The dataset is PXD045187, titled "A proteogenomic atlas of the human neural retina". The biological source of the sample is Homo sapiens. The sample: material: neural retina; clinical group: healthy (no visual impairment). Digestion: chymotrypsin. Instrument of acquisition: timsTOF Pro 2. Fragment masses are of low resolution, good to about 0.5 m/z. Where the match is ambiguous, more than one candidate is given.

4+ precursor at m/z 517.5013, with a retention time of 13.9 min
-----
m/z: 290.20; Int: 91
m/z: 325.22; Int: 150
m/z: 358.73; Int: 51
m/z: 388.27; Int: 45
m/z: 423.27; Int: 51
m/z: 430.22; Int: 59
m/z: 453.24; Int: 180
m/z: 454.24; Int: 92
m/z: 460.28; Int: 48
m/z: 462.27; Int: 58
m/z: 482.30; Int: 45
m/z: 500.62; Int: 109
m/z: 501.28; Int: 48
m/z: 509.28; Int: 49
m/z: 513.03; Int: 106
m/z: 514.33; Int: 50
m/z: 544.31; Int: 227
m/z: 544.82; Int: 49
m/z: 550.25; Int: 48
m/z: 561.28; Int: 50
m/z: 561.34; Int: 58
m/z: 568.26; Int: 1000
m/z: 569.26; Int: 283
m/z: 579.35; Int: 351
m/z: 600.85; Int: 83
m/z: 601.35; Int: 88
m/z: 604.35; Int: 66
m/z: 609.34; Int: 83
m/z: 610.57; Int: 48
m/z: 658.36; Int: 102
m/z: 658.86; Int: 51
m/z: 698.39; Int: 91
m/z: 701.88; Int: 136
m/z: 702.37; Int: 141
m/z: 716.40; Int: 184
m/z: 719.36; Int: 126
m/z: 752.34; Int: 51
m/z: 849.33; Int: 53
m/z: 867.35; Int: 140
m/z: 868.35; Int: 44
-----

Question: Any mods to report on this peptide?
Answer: Modifications to report: none.

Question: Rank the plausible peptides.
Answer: HVSEDPSDLNEKHPNLVH
ID confidence: 99%

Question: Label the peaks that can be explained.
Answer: y5++ at 290.20, y6++ at 358.73, b4 at 453.24, y4 at 482.30, y13+++ at 500.62, precursor-H2O++++ at 513.03, y9++ at 544.31, b5-H2O at 550.25, y5-H2O at 561.34, b5 at 568.26, b5 isotope at 569.26, y5 at 579.35, y10++ at 600.85, y11++ at 658.36, y6-H2O at 698.39, y12++ at 701.88, y6 at 716.40, b7 at 752.34, b8-H2O at 849.33, b8 at 867.35, b8 isotope at 868.35

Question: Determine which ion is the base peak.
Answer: m/z 568.26 = b5; the first 5 residues (HVSED), charge 1+.

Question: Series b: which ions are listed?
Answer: b4, b5, b7 and b8.

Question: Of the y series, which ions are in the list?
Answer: y4, y5, y6, y9, y10, y11, y12 and y13.

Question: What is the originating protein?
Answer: Glycogen debranching enzyme (AGL, P35573), residues 1340 to 1357.